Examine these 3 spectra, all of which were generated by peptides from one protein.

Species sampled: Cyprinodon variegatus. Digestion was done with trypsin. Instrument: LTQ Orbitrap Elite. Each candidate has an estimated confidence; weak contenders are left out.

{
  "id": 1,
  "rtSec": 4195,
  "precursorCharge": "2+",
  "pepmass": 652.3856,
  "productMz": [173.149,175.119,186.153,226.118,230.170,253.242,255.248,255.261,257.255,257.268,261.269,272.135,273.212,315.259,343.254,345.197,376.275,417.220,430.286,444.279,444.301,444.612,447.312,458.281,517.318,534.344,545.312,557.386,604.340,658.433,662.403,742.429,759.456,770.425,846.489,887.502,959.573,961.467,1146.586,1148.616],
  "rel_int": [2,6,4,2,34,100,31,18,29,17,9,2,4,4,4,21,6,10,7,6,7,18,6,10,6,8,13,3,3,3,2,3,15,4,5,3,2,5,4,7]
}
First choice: [TMT6plex]-DLSPQSAK[TMT6plex]
Estimated probability: 99%
Interpreted peaks: 376.275: y1 +K[TMT6plex] | 447.312: y2 +A | 534.344: y3 +S | 662.403: y4 +Q | 759.456: y5 +P | 846.489: y6 +S | 959.573: y7 +L | 345.197: b1 +[TMT6plex]-D | 458.281: b2 +L | 545.312: b3 +S | 770.425: b5 +PQ | 742.429: y5-NH3 | 430.286: a2 | 517.318: a3 | 230.170: cleaved tag

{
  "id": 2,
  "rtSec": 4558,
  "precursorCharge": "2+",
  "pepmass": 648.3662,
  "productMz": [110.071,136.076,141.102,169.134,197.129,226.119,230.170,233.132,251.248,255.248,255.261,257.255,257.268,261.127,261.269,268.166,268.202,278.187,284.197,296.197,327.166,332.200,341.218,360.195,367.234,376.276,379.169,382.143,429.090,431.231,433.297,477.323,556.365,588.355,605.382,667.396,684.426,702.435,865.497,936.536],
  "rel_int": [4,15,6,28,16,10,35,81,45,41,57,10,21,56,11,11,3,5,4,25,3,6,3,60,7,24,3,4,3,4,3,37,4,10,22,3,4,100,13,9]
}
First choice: M[Oxidation]LVAYPQTK[TMT6plex]
Estimated probability: 99%
Interpreted peaks: 376.276: y1 +K[TMT6plex] | 477.323: y2 +T | 605.382: y3 +Q | 702.435: y4 +P | 865.497: y5 +Y | 936.536: y6 +A | 261.127: b2 +M[Oxidation]L | 360.195: b3 +V | 431.231: b4 +A | 588.355: y3-NH3 | 684.426: y4-H2O | 197.129: b2-CH4SO | 296.197: b3-CH4SO | 367.234: b4-CH4SO | 233.132: a2 | 332.200: a3 | 226.119: int. PQ | 284.197: int. LVA | 327.166: int. PQT | 136.076: immonium Y | 230.170: cleaved tag

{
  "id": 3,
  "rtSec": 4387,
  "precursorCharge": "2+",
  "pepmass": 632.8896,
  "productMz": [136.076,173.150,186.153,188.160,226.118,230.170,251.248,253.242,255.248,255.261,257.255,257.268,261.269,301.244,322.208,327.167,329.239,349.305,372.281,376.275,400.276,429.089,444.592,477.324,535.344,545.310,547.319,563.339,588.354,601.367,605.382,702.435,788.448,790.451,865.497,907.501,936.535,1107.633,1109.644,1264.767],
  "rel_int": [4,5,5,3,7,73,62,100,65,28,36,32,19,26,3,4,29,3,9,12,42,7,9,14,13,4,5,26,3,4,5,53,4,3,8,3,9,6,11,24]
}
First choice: [TMT6plex]-VAYPQTK[TMT6plex]
Estimated probability: 99%
Interpreted peaks: 376.275: y1 +K[TMT6plex] | 477.324: y2 +T | 605.382: y3 +Q | 702.435: y4 +P | 865.497: y5 +Y | 936.535: y6 +A | 329.239: b1 +[TMT6plex]-V | 400.276: b2 +A | 563.339: b3 +Y | 788.448: b5 +PQ | 588.354: y3-NH3 | 301.244: a1 | 372.281: a2 | 535.344: a3 | 1264.767: precursor | 327.167: int. PQT | 136.076: immonium Y | 230.170: cleaved tag

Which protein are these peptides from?
Hemoglobin subunit alpha-B-like (A0A3Q2FW46).

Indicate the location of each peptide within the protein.
MLVAYPQTK (33-41), VAYPQTK (35-41), DLSPQSAK (49-56).

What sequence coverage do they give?
17 of 143 residues (12%).